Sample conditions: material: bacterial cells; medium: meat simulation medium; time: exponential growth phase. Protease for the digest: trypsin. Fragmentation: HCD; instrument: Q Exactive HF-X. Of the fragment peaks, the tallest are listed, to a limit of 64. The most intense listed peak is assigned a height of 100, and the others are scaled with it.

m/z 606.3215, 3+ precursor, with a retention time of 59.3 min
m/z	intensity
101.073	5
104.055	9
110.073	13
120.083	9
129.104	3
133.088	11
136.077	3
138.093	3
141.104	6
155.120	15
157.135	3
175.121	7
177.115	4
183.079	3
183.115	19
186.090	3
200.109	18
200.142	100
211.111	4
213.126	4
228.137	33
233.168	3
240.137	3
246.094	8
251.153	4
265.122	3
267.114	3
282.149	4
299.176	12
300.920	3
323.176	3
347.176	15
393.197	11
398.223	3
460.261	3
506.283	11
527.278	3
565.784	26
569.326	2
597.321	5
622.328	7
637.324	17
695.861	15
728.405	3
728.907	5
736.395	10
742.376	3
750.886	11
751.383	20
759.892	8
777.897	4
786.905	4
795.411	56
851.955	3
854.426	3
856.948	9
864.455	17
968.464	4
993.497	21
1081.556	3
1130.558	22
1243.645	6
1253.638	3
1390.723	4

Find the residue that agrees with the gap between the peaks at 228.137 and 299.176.
The difference is 71.039, which corresponds to alanine (A), residue mass 71.037.

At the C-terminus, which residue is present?
The residue is arginine (R).

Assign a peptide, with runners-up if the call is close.
NLAQFLHEQVMLSMR
Posterior probability: 99%

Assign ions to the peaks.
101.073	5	imm. Q
104.055	9	imm. M
110.073	13	imm. H
120.083	9	imm. F
129.104	3	unknown
133.088	11	unknown
136.077	3	unknown
138.093	3	unknown
141.104	6	unknown
155.120	15	unknown
157.135	3	unknown
175.121	7	y1
177.115	4	unknown
183.079	3	unknown
183.115	19	unknown
186.090	3	unknown
200.109	18	unknown
200.142	100	a2
211.111	4	b2-NH3
213.126	4	unknown
228.137	33	b2
233.168	3	unknown
240.137	3	unknown
246.094	8	unknown
251.153	4	internal-LH
265.122	3	unknown
267.114	3	internal-HE
282.149	4	b3-NH3
299.176	12	b3
300.920	3	unknown
323.176	3	unknown
347.176	15	internal-AQF
393.197	11	y3
398.223	3	internal-FLH
460.261	3	internal-LAQF
506.283	11	y4
527.278	3	unknown
565.784	26	y9 2+
569.326	2	unknown
597.321	5	unknown
622.328	7	y10 2+
637.324	17	y5
695.861	15	y11 2+
728.405	3	unknown
728.907	5	unknown
736.395	10	y6
742.376	3	unknown
750.886	11	y12-H2O 2+
751.383	20	y12-NH3 2+
759.892	8	y12 2+
777.897	4	unknown
786.905	4	y13-NH3 2+
795.411	56	y13 2+
851.955	3	y14 2+
854.426	3	unknown
856.948	9	unknown
864.455	17	y7
968.464	4	unknown
993.497	21	y8
1081.556	3	b9
1130.558	22	y9
1243.645	6	y10
1253.638	3	unknown
1390.723	4	y11

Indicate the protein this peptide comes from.
RNA polymerase sigma-54 factor (rpoN, A0A1D2LU76, Brochothrix thermosphacta), residues 91 to 105.

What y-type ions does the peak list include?
y1, y3, y4, y5, y6, y7, y8, y9, y10, y11, y12, y13 and y14.